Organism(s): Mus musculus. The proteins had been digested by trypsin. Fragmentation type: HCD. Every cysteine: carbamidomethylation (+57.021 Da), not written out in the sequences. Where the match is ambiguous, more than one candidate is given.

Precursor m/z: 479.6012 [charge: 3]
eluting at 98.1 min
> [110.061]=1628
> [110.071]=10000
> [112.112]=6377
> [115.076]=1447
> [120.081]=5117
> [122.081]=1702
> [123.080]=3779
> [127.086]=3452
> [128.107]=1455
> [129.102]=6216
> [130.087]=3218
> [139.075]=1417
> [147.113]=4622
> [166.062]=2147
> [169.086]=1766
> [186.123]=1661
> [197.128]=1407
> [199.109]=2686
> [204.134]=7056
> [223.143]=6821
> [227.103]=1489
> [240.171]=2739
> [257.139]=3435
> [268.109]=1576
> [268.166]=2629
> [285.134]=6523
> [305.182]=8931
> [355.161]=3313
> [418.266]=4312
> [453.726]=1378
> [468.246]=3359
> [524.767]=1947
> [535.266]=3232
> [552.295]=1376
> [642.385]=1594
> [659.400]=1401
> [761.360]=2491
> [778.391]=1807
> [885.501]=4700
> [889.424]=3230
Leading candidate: (+26)-QLFHPEQLITGK (moderate, 75%) / (+26)-QIFHPEQLITGK (very weak, 5%) / anything else (very weak, 20%)
I/L variants: identical fragment masses.
Annotated peaks, assuming the first:
- 110.071: immonium H
- 120.081: immonium F
- 127.086: a(1)+
- 129.102: y(1)-H2O+
- 130.087: y(1)-NH3+
- 147.113: y(1)+
- 186.123: y(2)-H2O+
- 199.109: internal-PE-CO
- 204.134: y(2)+
- 227.103: internal-PE
- 240.171: a(2)+
- 257.139: internal-FH-CO
- 268.166: b(2)+
- 285.134: internal-FH
- 305.182: y(3)+
- 355.161: internal-PEQ
- 418.266: y(4)+
- 453.726: b(7)++
- 468.246: internal-PEQL
- 535.266: b(4)-NH3+
- 552.295: b(4)+
- 642.385: y(6)-NH3+
- 659.400: y(6)+
- 761.360: b(6)-NH3+
- 778.391: b(6)+
- 885.501: y(8)+
- 889.424: b(7)-NH3+